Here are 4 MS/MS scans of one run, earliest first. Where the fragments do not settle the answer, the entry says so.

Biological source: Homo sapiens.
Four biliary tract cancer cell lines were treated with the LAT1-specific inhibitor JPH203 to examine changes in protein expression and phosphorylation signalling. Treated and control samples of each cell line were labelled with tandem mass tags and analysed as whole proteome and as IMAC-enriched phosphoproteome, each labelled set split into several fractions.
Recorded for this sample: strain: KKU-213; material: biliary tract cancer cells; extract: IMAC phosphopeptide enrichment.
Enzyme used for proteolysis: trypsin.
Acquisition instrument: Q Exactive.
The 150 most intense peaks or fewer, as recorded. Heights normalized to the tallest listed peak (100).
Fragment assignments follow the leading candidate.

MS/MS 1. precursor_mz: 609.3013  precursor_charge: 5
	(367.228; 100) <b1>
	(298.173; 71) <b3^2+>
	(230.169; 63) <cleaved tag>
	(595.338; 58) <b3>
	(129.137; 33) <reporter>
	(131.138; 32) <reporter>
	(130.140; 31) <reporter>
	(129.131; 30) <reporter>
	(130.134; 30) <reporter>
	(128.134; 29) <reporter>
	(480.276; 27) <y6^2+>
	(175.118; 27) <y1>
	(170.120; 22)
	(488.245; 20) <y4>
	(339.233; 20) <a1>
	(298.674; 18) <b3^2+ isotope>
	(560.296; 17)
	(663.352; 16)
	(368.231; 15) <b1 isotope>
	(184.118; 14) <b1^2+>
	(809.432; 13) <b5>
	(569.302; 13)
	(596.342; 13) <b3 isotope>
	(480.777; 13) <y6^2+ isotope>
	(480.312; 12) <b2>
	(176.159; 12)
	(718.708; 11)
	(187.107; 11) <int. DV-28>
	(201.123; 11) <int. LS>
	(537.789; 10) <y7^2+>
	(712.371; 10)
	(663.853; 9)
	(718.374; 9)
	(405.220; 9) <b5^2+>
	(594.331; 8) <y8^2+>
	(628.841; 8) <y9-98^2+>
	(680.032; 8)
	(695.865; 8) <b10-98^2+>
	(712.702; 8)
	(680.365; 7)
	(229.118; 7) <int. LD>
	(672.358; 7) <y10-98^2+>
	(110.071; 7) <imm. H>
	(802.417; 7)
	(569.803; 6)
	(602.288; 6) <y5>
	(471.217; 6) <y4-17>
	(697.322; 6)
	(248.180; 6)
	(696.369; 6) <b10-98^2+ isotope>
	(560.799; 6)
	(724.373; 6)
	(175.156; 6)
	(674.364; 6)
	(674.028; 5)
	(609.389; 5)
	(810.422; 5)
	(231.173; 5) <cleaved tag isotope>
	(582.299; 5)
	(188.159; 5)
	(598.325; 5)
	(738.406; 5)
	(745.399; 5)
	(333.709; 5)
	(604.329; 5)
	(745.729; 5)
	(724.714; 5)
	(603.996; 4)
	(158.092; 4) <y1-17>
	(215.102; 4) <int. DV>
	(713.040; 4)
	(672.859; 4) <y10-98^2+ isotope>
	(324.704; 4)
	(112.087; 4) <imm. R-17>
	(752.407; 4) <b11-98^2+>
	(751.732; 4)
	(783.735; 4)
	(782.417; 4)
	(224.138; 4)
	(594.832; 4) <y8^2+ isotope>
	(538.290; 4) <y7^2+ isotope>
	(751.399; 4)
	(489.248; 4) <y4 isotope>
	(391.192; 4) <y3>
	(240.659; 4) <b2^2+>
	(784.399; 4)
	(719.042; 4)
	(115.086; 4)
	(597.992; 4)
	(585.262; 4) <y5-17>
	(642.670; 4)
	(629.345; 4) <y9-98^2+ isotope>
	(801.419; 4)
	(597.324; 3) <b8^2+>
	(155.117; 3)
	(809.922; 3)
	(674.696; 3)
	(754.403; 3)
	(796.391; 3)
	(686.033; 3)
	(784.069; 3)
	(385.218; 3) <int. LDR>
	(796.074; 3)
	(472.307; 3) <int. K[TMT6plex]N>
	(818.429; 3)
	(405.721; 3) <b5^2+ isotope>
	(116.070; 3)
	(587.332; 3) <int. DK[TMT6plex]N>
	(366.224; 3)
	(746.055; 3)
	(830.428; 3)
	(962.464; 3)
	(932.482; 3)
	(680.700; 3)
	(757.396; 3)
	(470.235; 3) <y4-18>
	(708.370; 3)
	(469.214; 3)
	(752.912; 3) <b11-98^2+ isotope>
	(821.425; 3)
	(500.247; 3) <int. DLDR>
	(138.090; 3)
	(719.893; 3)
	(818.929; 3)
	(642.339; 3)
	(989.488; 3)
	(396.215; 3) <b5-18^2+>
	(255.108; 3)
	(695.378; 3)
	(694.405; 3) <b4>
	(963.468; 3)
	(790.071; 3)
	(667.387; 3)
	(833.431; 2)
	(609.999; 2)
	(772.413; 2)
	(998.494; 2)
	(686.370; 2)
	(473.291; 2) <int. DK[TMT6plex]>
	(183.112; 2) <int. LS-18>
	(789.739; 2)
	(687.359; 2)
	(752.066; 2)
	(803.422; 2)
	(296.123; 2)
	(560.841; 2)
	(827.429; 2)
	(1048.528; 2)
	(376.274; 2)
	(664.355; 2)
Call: [TMT6plex]-HLDVDLDRQS[Phospho]LSS[Phospho]IDK[TMT6plex]NPSER (85%); alternatively [TMT6plex]-HLDVDLDRQS[Phospho]LS[Phospho]SIDK[TMT6plex]NPSER (10%)
Too few site-determining ions to place the modification firmly.

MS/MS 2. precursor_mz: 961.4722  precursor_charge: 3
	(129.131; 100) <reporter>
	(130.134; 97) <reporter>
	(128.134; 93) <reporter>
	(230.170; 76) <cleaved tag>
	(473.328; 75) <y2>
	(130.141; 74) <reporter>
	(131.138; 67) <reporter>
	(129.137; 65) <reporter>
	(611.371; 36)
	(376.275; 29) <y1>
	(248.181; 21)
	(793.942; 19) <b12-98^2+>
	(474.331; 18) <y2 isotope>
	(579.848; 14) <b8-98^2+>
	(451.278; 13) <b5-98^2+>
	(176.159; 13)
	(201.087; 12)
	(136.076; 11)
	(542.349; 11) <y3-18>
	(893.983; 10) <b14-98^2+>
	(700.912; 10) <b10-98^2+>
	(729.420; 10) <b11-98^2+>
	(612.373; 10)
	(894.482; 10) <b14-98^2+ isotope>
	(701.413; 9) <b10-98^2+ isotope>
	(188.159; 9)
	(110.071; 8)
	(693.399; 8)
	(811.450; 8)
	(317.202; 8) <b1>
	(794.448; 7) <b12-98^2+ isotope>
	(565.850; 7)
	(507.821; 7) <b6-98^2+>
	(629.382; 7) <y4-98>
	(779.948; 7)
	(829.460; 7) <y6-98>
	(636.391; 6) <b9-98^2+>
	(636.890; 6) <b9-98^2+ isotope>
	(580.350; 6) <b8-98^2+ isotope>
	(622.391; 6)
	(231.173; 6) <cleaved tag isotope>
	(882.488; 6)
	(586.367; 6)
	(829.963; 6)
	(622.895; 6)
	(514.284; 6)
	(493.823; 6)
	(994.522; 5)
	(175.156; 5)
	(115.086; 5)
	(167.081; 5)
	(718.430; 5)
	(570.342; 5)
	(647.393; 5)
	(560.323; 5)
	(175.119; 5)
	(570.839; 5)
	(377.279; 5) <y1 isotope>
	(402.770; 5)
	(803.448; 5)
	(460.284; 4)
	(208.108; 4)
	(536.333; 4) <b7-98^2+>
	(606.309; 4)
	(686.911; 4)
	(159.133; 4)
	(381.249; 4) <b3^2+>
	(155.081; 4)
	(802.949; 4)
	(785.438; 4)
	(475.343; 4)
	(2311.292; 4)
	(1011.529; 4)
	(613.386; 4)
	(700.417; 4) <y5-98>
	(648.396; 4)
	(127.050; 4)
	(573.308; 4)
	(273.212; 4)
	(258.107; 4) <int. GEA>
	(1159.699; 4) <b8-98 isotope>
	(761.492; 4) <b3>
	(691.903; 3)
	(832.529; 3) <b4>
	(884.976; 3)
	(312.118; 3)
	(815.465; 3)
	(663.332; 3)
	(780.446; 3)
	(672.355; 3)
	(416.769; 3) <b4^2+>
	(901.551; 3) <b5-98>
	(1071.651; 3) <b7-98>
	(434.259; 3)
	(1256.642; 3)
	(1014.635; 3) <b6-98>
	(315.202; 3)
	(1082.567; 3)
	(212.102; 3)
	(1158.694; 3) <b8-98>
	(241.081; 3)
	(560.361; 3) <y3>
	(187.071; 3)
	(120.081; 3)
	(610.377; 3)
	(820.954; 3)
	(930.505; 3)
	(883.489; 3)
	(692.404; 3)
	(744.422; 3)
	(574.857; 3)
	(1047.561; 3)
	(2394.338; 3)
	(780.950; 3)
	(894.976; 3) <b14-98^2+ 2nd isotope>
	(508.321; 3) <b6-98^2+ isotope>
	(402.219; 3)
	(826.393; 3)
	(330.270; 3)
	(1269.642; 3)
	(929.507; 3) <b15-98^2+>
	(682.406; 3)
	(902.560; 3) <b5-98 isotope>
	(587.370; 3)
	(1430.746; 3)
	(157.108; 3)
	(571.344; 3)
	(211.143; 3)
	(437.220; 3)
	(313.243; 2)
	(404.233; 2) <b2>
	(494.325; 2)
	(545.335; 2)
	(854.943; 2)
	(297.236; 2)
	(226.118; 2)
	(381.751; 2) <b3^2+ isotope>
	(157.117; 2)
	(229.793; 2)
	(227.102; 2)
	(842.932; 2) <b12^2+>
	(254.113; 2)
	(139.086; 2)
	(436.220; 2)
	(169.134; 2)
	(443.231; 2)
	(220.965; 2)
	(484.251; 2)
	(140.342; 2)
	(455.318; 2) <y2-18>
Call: [TMT6plex]-SSK[TMT6plex]AS[Phospho]LGSLEGEAEAEAS[Phospho]SPK[TMT6plex] (65%); alternatively [TMT6plex]-SSK[TMT6plex]AS[Phospho]LGSLEGEAEAEASS[Phospho]PK[TMT6plex] (30%)
Too few site-determining ions to place the modification firmly.

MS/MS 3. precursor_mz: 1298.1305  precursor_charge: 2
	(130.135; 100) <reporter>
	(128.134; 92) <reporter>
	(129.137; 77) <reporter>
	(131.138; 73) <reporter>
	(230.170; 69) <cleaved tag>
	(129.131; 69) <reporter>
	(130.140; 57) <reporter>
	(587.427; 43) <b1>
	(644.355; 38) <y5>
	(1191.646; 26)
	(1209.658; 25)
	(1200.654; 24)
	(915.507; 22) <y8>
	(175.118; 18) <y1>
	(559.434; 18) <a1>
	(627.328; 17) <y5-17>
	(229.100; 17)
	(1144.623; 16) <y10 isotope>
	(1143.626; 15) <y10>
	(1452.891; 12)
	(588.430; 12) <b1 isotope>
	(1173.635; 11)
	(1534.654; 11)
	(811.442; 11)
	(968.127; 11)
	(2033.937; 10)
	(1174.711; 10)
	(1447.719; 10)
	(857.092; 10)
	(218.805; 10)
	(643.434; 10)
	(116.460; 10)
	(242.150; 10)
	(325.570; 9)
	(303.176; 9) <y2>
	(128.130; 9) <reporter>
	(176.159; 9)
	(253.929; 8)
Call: [TMT6plex]-K[TMT6plex]SS[Phospho]TVS[Phospho]EDVEATVPMLQR (30%); alternatively [TMT6plex]-K[TMT6plex]SST[Phospho]VS[Phospho]EDVEATVPMLQR (20%); alternatively [TMT6plex]-K[TMT6plex]SS[Phospho]T[Phospho]VSEDVEATVPMLQR (15%); alternatively [TMT6plex]-K[TMT6plex]S[Phospho]STVS[Phospho]EDVEATVPMLQR (10%)
Too few site-determining ions to place the modification firmly.

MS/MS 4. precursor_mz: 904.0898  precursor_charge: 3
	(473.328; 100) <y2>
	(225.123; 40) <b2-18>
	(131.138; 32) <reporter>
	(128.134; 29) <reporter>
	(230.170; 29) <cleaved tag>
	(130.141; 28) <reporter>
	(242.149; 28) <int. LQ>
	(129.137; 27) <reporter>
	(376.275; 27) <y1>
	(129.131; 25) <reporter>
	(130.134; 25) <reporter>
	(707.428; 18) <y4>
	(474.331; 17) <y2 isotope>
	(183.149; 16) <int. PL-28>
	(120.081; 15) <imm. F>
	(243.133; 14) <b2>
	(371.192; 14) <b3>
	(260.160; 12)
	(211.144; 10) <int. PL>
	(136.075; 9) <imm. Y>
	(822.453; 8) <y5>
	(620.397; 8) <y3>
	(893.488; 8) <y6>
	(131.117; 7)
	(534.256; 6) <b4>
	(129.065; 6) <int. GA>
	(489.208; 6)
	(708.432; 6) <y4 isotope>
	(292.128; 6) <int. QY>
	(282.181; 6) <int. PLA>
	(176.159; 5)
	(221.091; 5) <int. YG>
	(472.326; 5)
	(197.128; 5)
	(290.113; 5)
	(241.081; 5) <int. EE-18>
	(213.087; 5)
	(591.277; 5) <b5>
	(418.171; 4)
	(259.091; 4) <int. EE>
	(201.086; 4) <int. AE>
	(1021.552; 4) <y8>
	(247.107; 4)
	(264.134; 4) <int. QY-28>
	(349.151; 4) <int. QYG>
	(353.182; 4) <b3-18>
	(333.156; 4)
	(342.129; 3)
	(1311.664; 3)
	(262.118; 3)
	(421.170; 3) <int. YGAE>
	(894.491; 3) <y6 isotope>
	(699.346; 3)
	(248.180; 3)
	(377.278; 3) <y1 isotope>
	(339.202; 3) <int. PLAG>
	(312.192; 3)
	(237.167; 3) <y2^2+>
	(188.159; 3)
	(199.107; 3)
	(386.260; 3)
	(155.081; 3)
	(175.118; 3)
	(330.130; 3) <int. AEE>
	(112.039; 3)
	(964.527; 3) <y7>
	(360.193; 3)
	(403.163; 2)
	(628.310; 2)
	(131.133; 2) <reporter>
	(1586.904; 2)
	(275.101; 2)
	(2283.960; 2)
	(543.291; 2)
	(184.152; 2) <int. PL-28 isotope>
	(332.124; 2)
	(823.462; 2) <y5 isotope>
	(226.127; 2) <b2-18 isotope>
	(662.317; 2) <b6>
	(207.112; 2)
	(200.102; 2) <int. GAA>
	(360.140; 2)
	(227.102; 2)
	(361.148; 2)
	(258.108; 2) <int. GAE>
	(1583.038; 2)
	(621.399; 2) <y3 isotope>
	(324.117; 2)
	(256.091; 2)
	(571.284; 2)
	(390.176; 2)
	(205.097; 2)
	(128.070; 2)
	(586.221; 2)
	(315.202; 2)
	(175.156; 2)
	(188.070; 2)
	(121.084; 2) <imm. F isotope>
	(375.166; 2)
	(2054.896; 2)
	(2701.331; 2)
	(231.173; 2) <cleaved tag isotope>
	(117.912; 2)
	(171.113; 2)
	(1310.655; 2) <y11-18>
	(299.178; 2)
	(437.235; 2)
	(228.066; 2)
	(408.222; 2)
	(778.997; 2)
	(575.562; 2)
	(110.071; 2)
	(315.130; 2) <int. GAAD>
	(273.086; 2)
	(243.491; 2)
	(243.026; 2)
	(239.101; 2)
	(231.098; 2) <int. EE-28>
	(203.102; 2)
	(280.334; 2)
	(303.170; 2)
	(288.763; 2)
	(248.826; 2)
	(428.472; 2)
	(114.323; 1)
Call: [Acetyl]-SLQYGAEET[Phospho]PLAGSYGAADSFPK[TMT6plex] (50%); alternatively [Acetyl]-SLQYGAEETPLAGS[Phospho]YGAADSFPK[TMT6plex] (45%)
Too few site-determining ions to place the modification firmly.